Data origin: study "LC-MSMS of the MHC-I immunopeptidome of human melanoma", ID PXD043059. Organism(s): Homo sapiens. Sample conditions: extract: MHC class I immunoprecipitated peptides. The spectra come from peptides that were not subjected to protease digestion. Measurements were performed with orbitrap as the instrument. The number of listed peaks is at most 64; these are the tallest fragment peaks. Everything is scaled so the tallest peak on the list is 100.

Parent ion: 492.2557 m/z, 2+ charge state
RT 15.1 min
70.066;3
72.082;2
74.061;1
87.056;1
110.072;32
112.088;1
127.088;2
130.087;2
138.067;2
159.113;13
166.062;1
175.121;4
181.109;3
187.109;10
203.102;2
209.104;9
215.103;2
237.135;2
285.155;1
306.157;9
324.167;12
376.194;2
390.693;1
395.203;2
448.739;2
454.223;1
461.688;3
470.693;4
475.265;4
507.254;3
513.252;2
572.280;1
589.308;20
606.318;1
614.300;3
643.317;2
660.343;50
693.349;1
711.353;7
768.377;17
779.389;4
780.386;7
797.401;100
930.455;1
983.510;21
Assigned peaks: 72.082 immonium V, 87.056 immonium N, 110.072 immonium H, 112.088 immonium R-NH3, 159.113 a2, 175.121 y1, 181.109 internal HA-CO, 187.109 b2, 209.104 internal HA, 237.135 internal VH, 285.155 internal ANV, 306.157 b3-H2O, 324.167 b3, 376.194 y3, 390.693 y7-NH3++, 395.203 b4, 448.739 y8++, 475.265 y4, 572.280 y5-NH3, 589.308 y5, 643.317 y6-NH3, 660.343 y6, 779.389 y7-H2O, 797.401 y7
Putative peptide: SVHANVNSR
Probability: 0.99
Other candidates: none close
Modified residues: none
Chemical formula: C39H66N16O14
Precursor mass error: +2.4 ppm
Backbone bonds with an ion: 7 of 8
Source protein: Rabankyrin-5 (ANKFY1, Q9P2R3)
Position in protein: 892-900
Neutral mass: 982.497 Da
Probable second peptide in the scan: DVGPTSHNR [z=2] - 215.103 b2, 513.252 y4, 614.300 y5, 711.353 y6, 768.377 y7